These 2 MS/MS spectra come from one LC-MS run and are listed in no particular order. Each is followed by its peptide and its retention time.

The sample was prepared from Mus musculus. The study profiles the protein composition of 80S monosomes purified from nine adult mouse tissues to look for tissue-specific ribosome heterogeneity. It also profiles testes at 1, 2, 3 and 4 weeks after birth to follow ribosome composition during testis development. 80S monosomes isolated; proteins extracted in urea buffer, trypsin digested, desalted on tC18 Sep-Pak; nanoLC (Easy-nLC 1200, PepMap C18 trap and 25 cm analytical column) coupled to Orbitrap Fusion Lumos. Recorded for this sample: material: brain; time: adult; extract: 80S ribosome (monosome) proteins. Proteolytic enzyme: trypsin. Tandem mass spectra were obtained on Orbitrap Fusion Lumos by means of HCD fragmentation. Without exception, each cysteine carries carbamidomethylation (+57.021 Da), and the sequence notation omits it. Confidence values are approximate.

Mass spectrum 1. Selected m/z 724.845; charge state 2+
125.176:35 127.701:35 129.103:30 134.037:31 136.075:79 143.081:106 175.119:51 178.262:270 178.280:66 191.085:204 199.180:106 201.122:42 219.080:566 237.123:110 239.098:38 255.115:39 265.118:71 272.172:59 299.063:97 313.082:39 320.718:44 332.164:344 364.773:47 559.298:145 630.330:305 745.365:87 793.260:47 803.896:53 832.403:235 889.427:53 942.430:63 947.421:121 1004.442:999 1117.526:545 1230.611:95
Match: SMIIGDSDAPWTR
Estimated confidence: very strong
Fragment assignments: y1 (175.119); a2 (191.085); b2 (219.080); b3 (332.164); y4 (559.298); y5 (630.330); y6 (745.365); y8 (947.421); y9 (1004.442); y10 (1117.526); y11 (1230.611)
Eluted at 63.3 min

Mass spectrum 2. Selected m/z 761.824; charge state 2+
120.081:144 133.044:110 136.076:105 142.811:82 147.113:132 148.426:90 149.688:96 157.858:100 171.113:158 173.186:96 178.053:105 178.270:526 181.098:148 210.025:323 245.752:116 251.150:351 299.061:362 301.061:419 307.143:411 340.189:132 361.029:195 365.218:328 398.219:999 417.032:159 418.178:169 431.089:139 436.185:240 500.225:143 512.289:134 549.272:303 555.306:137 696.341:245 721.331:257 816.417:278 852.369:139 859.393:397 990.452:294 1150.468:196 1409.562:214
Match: LGSDCMYFLECK
Estimated confidence: very strong
Fragment assignments: F immonium (120.081); C(cam) immonium (133.044); Y immonium (136.076); y1 (147.113); b2 (171.113); y2 (307.143); y3-18 (418.178); y3 (436.185); y4 (549.272); y5 (696.341); y6 (859.393); y7 (990.452); y8 (1150.468); y11 (1409.562)
Eluted at 65.3 min